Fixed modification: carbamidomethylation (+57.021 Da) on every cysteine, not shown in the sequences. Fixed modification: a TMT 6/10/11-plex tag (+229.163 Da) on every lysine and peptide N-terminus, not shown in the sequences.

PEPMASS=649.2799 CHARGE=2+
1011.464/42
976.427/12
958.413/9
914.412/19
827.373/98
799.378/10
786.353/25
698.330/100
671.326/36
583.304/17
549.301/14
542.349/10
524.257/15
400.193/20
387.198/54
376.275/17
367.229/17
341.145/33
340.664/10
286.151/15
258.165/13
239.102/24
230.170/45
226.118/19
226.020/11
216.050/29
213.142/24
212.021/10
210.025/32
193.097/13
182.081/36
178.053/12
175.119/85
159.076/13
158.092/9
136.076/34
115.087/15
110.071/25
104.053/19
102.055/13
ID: HTDDEMTGY
Match probability: 99%
Competing matches: -
Modified residues: only the fixed ones
Formula: C51[13C]4H81N12[15N]O21S
Mass error: -3.3 ppm
Matched intensity: 43%
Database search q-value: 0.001
Taxon: Homo sapiens
Specificity: one end was not made by the enzyme
Order not shown by the fragments: T2-D3
Interpreted peaks: {"102.055": "immonium E", "104.053": "immonium M", "110.071": "immonium H", "136.076": "immonium Y", "182.081": "y1", "230.170": "tag ion", "239.102": "y2", "340.664": "b4-H2O^2", "367.229": "b1", "583.304": "b3", "698.330": "b4", "799.378": "a5", "827.373": "b5", "958.413": "b6"}

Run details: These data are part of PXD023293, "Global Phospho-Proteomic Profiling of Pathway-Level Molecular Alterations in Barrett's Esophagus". Taxonomy: Homo sapiens. Recorded for this sample: material: esophageal biopsy; multiplexed: Barrett's esophagus, paired adjacent normal and non-Barrett's control biopsies. Peptides were generated by digestion with trypsin. Mass spectrometer used: Q Exactive HF-X. Peaks come from MaxQuant's processed lists, in which most multiply charged fragments are given as 1+.